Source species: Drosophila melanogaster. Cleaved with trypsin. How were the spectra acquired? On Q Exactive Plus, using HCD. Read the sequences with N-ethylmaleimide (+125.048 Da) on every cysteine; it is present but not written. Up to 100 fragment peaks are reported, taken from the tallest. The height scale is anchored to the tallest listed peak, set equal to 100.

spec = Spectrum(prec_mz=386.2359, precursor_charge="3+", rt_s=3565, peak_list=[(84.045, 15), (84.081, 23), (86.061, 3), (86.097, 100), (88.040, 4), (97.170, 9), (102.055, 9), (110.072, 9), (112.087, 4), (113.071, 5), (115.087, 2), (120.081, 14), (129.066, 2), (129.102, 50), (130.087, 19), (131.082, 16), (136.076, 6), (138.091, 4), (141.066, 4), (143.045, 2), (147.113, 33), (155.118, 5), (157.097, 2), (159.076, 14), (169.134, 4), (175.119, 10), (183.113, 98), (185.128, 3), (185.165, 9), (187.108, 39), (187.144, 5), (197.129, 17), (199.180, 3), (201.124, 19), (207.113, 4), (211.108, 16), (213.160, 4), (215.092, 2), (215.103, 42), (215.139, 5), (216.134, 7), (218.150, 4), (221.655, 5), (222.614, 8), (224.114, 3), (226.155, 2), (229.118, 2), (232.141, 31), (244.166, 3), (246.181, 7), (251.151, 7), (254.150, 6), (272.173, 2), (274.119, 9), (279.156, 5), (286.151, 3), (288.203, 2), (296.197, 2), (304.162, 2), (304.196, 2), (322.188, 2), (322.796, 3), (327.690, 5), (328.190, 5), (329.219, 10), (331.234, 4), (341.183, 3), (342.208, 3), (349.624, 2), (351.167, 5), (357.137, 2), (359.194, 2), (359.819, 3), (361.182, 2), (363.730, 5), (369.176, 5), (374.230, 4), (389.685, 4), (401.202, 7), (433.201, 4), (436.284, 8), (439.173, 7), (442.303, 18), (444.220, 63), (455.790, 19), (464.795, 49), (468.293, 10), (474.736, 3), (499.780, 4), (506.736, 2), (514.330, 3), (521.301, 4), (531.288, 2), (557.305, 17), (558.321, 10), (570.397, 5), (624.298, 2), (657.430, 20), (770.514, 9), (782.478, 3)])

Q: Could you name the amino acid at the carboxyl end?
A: The residue is lysine (K).

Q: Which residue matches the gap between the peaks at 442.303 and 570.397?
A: Delta = 128.094; match: lysine (K) (residue mass 128.095).

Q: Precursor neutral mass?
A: 1155.686 Da, calculated as (m/z − 1.00728) × 3.

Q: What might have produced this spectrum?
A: EVGTLSKPVVK - secure, 99%

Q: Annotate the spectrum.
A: 147.113 -> y1, 246.181 -> y2, 442.303 -> y4, 221.655 -> y4++, 570.397 -> y5, 657.430 -> y6, 329.219 -> y6++, 770.514 -> y7, 436.284 -> y8++, 464.795 -> y9++, 514.330 -> y10++, 229.118 -> b2, 129.102 -> y1-H2O, 130.087 -> y1-NH3, 455.790 -> y9-H2O++, 211.108 -> b2-H2O, 369.176 -> b4-H2O, 102.055 -> a1, 201.124 -> a2, 296.197 -> int. PVV, 359.194 -> int. GTLS, 84.045 -> imm E-H2O, 84.081 -> imm K-NH3, 86.097 -> imm L/I

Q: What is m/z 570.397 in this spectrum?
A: The peak at m/z 570.397 is y5: the last 5 residues (KPVVK), charge 1+.

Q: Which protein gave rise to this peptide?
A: RE39339p (Pdpr, Q8MQN6), residues 273 to 283.

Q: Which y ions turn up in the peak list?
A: y1, y2, y4, y5, y6, y7, y8, y9 and y10.

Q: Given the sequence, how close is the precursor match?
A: With a calculated m/z of 386.2361, the error comes to -0.4 ppm.